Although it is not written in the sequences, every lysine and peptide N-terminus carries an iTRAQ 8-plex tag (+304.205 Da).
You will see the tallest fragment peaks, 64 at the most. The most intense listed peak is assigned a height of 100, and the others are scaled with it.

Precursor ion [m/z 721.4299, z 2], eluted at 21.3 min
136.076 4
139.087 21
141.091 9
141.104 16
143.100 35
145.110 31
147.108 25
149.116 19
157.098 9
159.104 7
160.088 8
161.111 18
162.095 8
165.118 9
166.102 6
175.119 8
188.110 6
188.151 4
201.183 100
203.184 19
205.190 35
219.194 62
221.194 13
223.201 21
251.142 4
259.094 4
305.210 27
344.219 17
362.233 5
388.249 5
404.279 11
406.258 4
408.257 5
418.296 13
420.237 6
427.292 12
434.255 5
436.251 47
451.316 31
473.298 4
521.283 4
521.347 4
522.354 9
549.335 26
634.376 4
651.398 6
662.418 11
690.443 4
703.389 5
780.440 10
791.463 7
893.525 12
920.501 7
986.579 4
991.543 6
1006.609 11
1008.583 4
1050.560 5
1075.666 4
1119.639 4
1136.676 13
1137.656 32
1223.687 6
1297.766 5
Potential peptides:
- MIIEEAK 99%
Backbone bonds with an ion: 6 of 6
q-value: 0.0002
What each peak is: b1 = 436.251 | y1 = 451.316 | tag ion = 305.210 | b2 = 549.335 | y5 = 893.525 | b3 = 662.418 | y6 = 1006.609 | y4 = 780.440 | y2 = 522.354 | b4 = 791.463 | b5 = 920.501 | b6 = 991.543 | y3 = 651.398 | a1 = 408.257 | a2 = 521.347 | y3-NH3 = 634.376

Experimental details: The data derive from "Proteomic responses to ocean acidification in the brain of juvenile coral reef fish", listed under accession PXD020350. This one is from Acanthochromis polyacanthus. The sample: material: whole brain; time: juvenile, 5 weeks old; extract: protein, tryptic peptides, SCX fractionated; mixed channels: control and elevated CO2 (short-term, long-term, inter-generational) for sensitive and tolerant parental phenotypes. Enzyme: trypsin. The instrument was Q Exactive HF.